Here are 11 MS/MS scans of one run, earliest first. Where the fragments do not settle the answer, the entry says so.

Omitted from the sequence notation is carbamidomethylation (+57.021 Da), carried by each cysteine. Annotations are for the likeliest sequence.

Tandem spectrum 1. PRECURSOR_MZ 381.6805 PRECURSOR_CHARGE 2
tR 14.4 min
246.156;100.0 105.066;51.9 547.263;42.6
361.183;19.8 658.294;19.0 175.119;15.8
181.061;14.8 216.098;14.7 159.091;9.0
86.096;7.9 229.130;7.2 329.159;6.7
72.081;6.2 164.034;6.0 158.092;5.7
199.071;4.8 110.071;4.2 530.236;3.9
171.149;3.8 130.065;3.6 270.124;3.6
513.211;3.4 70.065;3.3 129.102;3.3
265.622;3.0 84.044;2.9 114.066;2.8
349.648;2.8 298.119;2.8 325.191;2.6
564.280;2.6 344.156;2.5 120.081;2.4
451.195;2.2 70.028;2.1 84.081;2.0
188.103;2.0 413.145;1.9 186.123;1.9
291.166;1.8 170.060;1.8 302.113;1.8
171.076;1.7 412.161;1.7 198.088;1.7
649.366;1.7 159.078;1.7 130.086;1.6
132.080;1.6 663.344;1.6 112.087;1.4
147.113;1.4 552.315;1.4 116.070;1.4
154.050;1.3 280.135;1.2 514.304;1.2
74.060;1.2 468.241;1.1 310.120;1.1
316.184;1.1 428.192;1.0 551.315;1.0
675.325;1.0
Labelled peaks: {"175.119": "y1 +R", "246.156": "y2 +A", "361.183": "y3 +D", "158.092": "y1-NH3", "229.130": "y2-NH3", "344.156": "y3-NH3", "86.096": "imm L/I", "112.087": "imm R-NH3"}
Call: CGALDAR, 0.25; something else, 0.75

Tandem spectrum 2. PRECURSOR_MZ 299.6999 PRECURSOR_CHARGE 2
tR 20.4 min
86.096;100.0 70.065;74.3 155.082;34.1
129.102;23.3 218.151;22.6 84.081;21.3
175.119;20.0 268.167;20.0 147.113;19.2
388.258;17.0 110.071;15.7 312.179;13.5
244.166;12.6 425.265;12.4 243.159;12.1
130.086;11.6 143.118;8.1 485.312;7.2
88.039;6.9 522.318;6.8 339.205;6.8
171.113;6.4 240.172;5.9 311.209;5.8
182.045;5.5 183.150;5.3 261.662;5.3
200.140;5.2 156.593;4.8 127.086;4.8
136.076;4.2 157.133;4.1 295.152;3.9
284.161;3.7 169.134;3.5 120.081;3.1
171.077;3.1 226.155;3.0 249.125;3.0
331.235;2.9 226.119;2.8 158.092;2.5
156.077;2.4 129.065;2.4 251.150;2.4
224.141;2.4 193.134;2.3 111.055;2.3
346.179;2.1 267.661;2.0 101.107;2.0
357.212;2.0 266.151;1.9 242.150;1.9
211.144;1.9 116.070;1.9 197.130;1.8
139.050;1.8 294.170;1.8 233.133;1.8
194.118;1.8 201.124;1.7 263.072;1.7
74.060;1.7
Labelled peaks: no assignments
Call: no peptide assigned

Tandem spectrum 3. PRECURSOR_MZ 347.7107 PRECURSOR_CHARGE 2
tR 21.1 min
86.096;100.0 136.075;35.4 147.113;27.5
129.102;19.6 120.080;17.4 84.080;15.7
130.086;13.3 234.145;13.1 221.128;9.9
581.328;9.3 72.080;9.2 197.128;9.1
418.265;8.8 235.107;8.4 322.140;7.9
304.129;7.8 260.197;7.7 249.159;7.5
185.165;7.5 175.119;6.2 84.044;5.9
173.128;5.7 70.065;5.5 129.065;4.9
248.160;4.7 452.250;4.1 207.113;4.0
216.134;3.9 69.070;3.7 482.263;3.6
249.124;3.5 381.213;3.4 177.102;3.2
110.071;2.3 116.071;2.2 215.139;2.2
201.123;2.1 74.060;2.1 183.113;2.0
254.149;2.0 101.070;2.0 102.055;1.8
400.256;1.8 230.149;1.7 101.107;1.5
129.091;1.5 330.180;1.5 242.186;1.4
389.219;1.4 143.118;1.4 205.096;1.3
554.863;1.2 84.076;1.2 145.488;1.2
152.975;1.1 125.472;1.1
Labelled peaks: no assignments
Call: no reliable match

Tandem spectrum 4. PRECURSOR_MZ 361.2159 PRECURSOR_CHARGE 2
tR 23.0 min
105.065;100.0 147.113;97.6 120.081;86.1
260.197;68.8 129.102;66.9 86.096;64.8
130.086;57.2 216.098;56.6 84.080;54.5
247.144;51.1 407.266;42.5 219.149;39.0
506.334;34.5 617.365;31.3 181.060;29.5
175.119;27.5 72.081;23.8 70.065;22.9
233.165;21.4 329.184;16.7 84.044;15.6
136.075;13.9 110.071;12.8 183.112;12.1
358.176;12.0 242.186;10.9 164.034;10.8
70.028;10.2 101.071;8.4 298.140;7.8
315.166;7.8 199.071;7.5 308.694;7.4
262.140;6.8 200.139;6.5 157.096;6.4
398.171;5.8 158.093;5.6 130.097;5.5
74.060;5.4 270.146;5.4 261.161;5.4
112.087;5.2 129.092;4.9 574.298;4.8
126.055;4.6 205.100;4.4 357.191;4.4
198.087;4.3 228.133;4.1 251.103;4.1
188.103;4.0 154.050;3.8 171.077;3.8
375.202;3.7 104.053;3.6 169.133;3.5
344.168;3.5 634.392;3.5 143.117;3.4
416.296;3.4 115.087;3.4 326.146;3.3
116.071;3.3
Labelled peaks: no assignments
Call: none found

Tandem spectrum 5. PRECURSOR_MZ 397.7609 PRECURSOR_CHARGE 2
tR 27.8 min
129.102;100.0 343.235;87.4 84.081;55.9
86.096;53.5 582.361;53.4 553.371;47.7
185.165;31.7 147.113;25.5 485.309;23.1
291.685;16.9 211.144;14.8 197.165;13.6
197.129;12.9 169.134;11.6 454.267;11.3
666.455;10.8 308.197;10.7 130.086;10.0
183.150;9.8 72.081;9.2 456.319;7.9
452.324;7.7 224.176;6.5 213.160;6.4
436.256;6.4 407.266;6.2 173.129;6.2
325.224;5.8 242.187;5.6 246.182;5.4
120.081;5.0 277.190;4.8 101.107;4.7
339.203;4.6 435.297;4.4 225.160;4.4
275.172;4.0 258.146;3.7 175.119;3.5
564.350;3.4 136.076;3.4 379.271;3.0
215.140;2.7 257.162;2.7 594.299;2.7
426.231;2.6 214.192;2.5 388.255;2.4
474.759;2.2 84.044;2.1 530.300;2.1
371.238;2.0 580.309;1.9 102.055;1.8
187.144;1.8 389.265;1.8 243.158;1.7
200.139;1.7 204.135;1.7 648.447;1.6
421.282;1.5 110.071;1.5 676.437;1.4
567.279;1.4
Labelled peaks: {"147.113": "y1 +K", "275.172": "y2 +Q", "388.255": "y3 +L", "485.309": "y4 +P", "243.158": "y4^2", "582.361": "y5 +P", "291.685": "y5^2", "213.160": "b2 +IV", "407.266": "b4 +PP", "129.102": "y1-H2O", "130.086": "y1-NH3", "257.162": "y2-H2O", "258.146": "y2-NH3", "185.165": "a2", "379.271": "a4", "308.197": "int(PPL)", "339.203": "int(PLQ)", "436.256": "int(PPLQ)", "72.081": "imm V", "84.044": "imm Q-NH3", "84.081": "imm K-NH3", "86.096": "imm L/I", "101.107": "imm K"}
Call: IVPPLQK, 0.80; something else, 0.20
Apparently also in the isolation window: KLPLPVK/2 at m/z 397.78, with b2 242.187, y2 246.182, y3 343.235, b4 452.324, y4 456.319, y5 553.371, b6 648.447, y6 666.455

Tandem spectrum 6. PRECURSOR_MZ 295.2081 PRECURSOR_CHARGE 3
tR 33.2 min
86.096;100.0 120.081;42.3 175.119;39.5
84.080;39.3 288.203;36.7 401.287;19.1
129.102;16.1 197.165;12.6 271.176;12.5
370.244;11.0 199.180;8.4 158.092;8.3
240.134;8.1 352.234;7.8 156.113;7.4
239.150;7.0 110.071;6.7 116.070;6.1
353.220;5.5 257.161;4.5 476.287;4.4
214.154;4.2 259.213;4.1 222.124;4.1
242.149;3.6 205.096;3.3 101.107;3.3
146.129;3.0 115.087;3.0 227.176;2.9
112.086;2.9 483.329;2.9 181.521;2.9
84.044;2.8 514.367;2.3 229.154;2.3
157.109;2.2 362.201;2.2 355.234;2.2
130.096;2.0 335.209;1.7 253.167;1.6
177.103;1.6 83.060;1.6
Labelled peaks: {"175.119": "y1 +R", "288.203": "y2 +L", "401.287": "y3 +I", "514.367": "y4 +L", "257.161": "b2 +KQ", "370.244": "b3 +L", "483.329": "b4 +L", "157.109": "y1-H2O", "158.092": "y1-NH3", "271.176": "y2-NH3", "239.150": "b2-H2O", "240.134": "b2-NH3", "120.081": "b2-H2O^2", "352.234": "b3-H2O", "353.220": "b3-NH3", "101.107": "a1", "199.180": "int(LL-CO)", "214.154": "int(QL-CO)", "227.176": "int(LL)", "242.149": "int(QL)", "355.234": "int(QLL)", "84.044": "imm Q-NH3", "84.080": "imm K-NH3", "86.096": "imm L/I", "112.086": "imm R-NH3"}
Call: KQLLILR, 0.85; something else, 0.15
Molecular formula: C41H78N12O9; Explained intensity: 81%

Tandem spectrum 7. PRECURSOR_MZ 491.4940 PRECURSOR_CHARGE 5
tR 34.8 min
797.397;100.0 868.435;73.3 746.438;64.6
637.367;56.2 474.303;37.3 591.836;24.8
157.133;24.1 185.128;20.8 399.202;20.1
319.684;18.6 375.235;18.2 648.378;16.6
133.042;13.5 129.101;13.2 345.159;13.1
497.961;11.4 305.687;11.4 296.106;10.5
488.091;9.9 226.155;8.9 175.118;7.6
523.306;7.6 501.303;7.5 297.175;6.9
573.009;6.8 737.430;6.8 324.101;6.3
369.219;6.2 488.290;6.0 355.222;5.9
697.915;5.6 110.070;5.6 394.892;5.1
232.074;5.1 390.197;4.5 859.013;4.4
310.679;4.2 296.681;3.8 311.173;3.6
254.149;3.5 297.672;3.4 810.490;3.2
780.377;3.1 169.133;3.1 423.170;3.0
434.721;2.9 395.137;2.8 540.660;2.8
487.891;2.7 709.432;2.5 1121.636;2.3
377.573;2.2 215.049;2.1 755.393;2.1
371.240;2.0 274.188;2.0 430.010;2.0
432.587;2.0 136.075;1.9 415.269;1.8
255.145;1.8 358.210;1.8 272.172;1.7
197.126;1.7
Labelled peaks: no assignments
Call: unknown
A peptide near this m/z would explain some peaks: IACYVTVR/2 at m/z 491.26, with y1 175.118, b2 185.128, y2 274.188, b3 345.159, y3 375.235, y4 474.303, y5 637.367, y6 797.397, y7 868.435

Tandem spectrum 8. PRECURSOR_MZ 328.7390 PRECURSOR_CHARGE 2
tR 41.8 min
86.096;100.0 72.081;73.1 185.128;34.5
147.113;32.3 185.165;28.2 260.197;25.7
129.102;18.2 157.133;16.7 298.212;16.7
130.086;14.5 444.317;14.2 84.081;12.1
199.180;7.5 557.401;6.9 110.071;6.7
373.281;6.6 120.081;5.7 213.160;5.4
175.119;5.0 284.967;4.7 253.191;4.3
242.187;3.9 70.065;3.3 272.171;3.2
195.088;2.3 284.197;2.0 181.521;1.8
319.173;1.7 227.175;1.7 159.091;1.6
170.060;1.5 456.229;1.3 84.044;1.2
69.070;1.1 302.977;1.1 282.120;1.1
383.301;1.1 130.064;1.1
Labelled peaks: no assignments
Call: no peptide assigned

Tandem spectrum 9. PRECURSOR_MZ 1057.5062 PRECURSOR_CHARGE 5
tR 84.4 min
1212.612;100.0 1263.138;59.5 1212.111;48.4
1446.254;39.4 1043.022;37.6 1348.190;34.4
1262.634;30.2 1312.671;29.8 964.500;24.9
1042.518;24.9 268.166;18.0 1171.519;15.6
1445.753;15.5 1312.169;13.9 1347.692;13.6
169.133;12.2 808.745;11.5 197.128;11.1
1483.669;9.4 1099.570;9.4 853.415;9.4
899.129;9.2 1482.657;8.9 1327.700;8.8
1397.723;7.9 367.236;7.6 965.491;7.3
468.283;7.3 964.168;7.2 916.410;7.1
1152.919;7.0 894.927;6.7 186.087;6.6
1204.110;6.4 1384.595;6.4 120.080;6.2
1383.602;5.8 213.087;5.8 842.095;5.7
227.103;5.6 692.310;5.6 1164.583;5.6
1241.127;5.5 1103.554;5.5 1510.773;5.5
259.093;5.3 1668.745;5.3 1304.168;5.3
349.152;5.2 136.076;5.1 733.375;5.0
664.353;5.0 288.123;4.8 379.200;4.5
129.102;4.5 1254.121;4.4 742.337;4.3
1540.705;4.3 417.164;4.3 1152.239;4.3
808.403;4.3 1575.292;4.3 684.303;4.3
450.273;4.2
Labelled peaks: no assignments
Call: unassigned

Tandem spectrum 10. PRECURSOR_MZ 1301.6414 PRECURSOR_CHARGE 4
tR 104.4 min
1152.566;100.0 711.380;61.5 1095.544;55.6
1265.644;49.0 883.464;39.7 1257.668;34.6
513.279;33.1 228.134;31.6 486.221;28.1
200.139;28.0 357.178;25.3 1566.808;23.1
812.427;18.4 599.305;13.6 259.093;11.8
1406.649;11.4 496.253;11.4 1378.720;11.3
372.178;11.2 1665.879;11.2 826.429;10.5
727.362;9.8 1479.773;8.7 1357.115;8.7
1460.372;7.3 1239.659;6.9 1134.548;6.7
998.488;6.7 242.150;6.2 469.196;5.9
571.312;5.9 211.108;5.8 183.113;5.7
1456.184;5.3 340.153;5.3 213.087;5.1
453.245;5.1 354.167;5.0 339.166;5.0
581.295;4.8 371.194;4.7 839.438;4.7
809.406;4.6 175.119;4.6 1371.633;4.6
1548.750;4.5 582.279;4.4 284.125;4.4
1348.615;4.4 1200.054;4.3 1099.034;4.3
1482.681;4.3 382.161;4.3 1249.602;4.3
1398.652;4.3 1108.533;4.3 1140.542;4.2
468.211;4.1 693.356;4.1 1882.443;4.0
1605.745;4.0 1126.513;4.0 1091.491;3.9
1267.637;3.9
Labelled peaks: no assignments
Call: unidentified

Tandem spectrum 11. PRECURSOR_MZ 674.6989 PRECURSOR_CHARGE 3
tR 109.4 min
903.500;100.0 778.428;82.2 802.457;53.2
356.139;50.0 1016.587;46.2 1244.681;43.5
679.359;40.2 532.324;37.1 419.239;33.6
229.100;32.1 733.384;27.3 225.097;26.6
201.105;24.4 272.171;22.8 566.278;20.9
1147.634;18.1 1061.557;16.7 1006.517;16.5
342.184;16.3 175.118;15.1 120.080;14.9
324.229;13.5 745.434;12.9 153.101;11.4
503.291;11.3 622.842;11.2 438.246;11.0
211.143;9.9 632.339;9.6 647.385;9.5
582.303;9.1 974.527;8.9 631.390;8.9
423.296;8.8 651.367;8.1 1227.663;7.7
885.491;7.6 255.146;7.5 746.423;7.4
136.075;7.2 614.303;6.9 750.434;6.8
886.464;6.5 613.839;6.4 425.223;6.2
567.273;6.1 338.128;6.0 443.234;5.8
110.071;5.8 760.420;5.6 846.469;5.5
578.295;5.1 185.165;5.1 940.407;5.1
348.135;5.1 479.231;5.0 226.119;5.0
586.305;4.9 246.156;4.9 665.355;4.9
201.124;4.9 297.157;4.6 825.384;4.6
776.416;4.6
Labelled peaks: no assignments
Call: not identified
A peptide near this m/z would explain some peaks: SHMPLLVPMLTGNVLFPR/3 at m/z 674.70, with y1 175.118, b2 225.097, y2 272.171, b3 356.139, y3 419.239, y4 532.324, b5 566.278, y5 631.390, b6 679.359, y6 745.434, b7 778.428, y7 802.457, y8 903.500, b9 1006.517, y9 1016.587, y10 1147.634, y11 1244.681

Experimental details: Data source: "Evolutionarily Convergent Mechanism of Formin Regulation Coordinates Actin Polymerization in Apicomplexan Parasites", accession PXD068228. The analysed material came from Toxoplasma gondii ME49. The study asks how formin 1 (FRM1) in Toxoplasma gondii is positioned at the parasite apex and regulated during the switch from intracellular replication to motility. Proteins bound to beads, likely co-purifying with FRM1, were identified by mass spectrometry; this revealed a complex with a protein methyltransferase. Protein cleavage by trypsin. Run on Orbitrap Eclipse.